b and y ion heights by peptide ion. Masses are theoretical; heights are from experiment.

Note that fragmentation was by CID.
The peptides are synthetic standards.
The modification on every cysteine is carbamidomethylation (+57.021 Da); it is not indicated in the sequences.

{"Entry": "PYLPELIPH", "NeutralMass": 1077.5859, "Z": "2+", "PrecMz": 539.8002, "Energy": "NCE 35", "Mz": [156.077, 253.130, 261.123, 353.200, 366.214, 374.207, 409.742, 471.260, 479.298, 600.303, 608.340, 705.393, 713.387, 818.477, 826.471, 923.524, 981.540], "RelativeIntensity": [2, 24, 57, 3, 6, 57, 6, 1, 2, 2, 2, 100, 10, 27, 24, 2, 1], "annotation": ["y1", "y2", "b2", "y6++", "y3", "b3", "y7++", "b4", "y4", "b5", "y5", "y6", "b6", "y7", "b7", "b8", "y8"]}

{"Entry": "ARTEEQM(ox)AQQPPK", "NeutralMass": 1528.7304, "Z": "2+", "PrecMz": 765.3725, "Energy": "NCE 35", "Mz": [244.166, 341.218, 458.236, 467.208, 469.277, 531.238, 587.278, 595.267, 597.336, 643.793, 668.373, 692.320, 715.337, 815.408, 862.372, 933.409, 943.467, 1061.468, 1072.509, 1189.527, 1302.599], "RelativeIntensity": [7, 59, 6, 1, 4, 3, 14, 6, 2, 5, 4, 1, 7, 2, 5, 6, 7, 17, 4, 100, 3], "annotation": ["y2", "y3", "b4", "b8++", "y4", "b9++", "b5", "b10++", "y5", "b11++", "y6", "b12++", "b6", "y7", "b7", "b8", "y8", "b9", "y9", "b10", "y11"]}

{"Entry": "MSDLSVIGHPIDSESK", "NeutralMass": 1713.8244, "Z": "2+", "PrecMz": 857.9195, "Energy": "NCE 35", "Mz": [334.107, 447.191, 450.219, 456.725, 470.731, 485.235, 519.258, 534.223, 541.777, 565.246, 591.312, 633.291, 634.828, 678.330, 691.370, 741.351, 746.375, 748.883, 775.383, 784.867, 792.399, 803.397, 912.442, 940.456, 969.464, 1037.508, 1082.548, 1150.593, 1181.616, 1265.620, 1268.648, 1352.651, 1381.732, 1481.694, 1496.759, 1568.726], "RelativeIntensity": [6, 5, 18, 2, 2, 4, 5, 4, 2, 10, 3, 10, 9, 4, 27, 2, 7, 28, 79, 8, 8, 10, 44, 47, 100, 8, 71, 11, 17, 30, 25, 3, 2, 19, 2, 8], "annotation": ["b3", "b4", "y4", "y8++", "b9++", "y9++", "b10++", "b5", "y10++", "y5", "y11++", "b6", "y12++", "y6", "y13++", "b14++", "b7", "y14++", "y7", "b15++", "y15++", "b8", "y8", "b9", "y9", "b10", "y10", "b11", "y11", "b12", "y12", "b13", "y13", "b14", "y14", "b15"]}

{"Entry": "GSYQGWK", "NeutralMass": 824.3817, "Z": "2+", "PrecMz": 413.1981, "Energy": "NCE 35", "Mz": [145.061, 147.113, 308.124, 333.192, 341.171, 384.687, 390.214, 436.183, 493.204, 518.272, 679.283, 681.336], "RelativeIntensity": [16, 20, 6, 16, 100, 45, 86, 16, 6, 59, 24, 96], "annotation": ["b2", "y1", "b3", "y2", "y5++", "y6++", "y3", "b4", "b5", "y4", "b6", "y5"]}

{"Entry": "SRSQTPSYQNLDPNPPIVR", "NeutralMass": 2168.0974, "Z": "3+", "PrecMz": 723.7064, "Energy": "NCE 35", "Mz": [274.187, 291.192, 396.740, 454.253, 459.231, 484.324, 510.795, 518.246, 560.279, 567.817, 575.268, 581.377, 631.846, 689.323, 695.420, 713.378, 737.850, 744.363, 792.473, 794.871, 805.420, 843.398, 855.944, 891.924, 907.427, 919.973, 948.466, 963.489, 998.000, 1020.584, 1035.485, 1134.627, 1149.528, 1262.612, 1377.639, 1588.735], "RelativeIntensity": [2, 8, 49, 7, 3, 5, 1, 3, 18, 2, 9, 39, 55, 100, 6, 3, 1, 2, 84, 17, 8, 2, 3, 1, 45, 2, 7, 2, 13, 6, 7, 5, 2, 4, 21, 2], "annotation": ["y2", "y5++", "y7++", "y8++", "b4", "y4", "y9++", "b9++", "b5", "y10++", "b10++", "y5", "y11++", "b12++", "y6", "y12++", "b13++", "b7", "y7", "b14++", "y14++", "b15++", "y15++", "b16++", "b8", "y16++", "b17++", "y17++", "b18++", "y9", "b9", "y10", "b10", "b11", "b12", "b14"]}

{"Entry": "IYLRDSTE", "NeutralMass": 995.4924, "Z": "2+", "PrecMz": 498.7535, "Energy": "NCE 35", "Mz": [148.060, 249.108, 277.155, 360.680, 390.239, 425.227, 442.211, 451.167, 546.340, 607.268, 661.367, 720.352, 748.399, 849.446, 883.416], "RelativeIntensity": [4, 51, 32, 3, 6, 4, 4, 2, 6, 15, 4, 100, 9, 27, 13], "annotation": ["y1", "y2", "b2", "y6++", "b3", "b7++", "y7++", "y4", "b4", "y5", "b5", "y6", "b6", "b7", "y7"]}

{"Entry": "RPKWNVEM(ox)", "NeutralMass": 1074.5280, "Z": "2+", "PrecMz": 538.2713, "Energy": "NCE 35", "Mz": [166.053, 254.161, 284.671, 295.096, 382.256, 391.227, 394.164, 455.748, 508.207, 568.335, 682.378, 694.286, 781.447, 822.381, 910.489, 919.434], "RelativeIntensity": [47, 38, 6, 15, 18, 12, 6, 59, 12, 15, 15, 6, 50, 24, 100, 6], "annotation": ["y1", "b2", "b4++", "y2", "b3", "b6++", "y3", "b7++", "y4", "b4", "b5", "y5", "b6", "y6", "b7", "y7"]}

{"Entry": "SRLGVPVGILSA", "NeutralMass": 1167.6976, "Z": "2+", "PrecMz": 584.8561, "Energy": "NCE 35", "Mz": [177.087, 244.140, 290.171, 383.732, 414.246, 440.274, 460.277, 496.816, 513.314, 540.332, 656.398, 709.436, 766.457, 879.541, 925.572, 992.625], "RelativeIntensity": [5, 2, 18, 1, 1, 30, 5, 72, 73, 100, 64, 13, 5, 67, 3, 27], "annotation": ["y2", "b2", "y3", "b8++", "b4", "b9++", "y5", "b10++", "b5", "b11++", "y7", "b7", "b8", "b9", "y10", "b10"]}

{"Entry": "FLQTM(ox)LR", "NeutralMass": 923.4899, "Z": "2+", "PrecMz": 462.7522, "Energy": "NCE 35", "Mz": [175.119, 261.160, 288.203, 332.676, 389.218, 435.238, 490.266, 536.286, 637.301, 664.345, 750.385, 777.429], "RelativeIntensity": [13, 33, 18, 26, 20, 9, 2, 41, 9, 100, 9, 3], "annotation": ["y1", "b2", "y2", "y5++", "b3", "y3", "b4", "y4", "b5", "y5", "b6", "y6"]}

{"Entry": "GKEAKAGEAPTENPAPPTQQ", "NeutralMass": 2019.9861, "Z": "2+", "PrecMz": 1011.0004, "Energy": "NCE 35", "Mz": [386.203, 473.235, 514.298, 570.288, 585.336, 641.325, 642.357, 738.378, 771.400, 774.886, 842.437, 852.421, 853.921, 873.936, 918.442, 937.966, 939.489, 1040.537, 1169.580, 1179.564, 1250.601, 1283.623, 1380.675, 1436.665, 1451.713, 1507.702, 1548.765, 1706.834, 1746.866], "RelativeIntensity": [1, 4, 3, 97, 2, 2, 2, 11, 14, 1, 28, 11, 4, 6, 3, 23, 2, 2, 20, 26, 15, 23, 3, 4, 100, 4, 3, 1, 1], "annotation": ["b4", "y4", "b5", "y5", "b6", "y6", "b7", "y7", "b8", "b16++", "b9", "y8", "y17++", "b18++", "y18++", "b19++", "b10", "b11", "b12", "y11", "y12", "b13", "b14", "y14", "b15", "y15", "b16", "y17", "b18"]}

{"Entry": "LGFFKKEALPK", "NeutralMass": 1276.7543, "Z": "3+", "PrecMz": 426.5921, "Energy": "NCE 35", "Mz": [147.113, 171.113, 244.166, 318.181, 343.216, 357.250, 361.223, 407.263, 461.263, 465.250, 480.797, 517.805, 554.332, 557.329, 566.332, 582.842, 685.424, 721.440, 921.519], "RelativeIntensity": [5, 7, 11, 2, 6, 2, 2, 18, 2, 2, 23, 6, 46, 6, 12, 100, 3, 2, 3], "annotation": ["y1", "b2", "y2", "b3", "y6++", "y3", "b6++", "y7++", "b8++", "b4", "y8++", "b9++", "y9++", "y5", "b10++", "y10++", "y6", "b6", "b8"]}

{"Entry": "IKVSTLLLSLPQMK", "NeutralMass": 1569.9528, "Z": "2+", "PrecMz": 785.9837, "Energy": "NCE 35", "Mz": [242.186, 278.153, 341.255, 406.212, 408.736, 428.287, 478.313, 503.265, 521.820, 529.334, 534.855, 572.344, 583.381, 615.860, 616.349, 642.419, 647.411, 665.394, 703.381, 712.931, 729.442, 755.503, 816.465, 868.587, 929.549, 955.619, 1042.633, 1068.703, 1143.681, 1165.755, 1230.713, 1293.814, 1329.781, 1424.854], "RelativeIntensity": [8, 4, 7, 3, 2, 4, 2, 100, 3, 7, 1, 2, 3, 4, 36, 25, 2, 4, 86, 6, 23, 48, 55, 67, 55, 34, 22, 76, 16, 2, 38, 6, 47, 7], "annotation": ["b2", "y2", "b3", "y3", "y7++", "b4", "b9++", "y4", "y9++", "b5", "b10++", "y10++", "b11++", "y11++", "y5", "b6", "b12++", "y12++", "y6", "b13++", "y13++", "b7", "y7", "b8", "y8", "b9", "y9", "b10", "y10", "b11", "y11", "b12", "y12", "b13"]}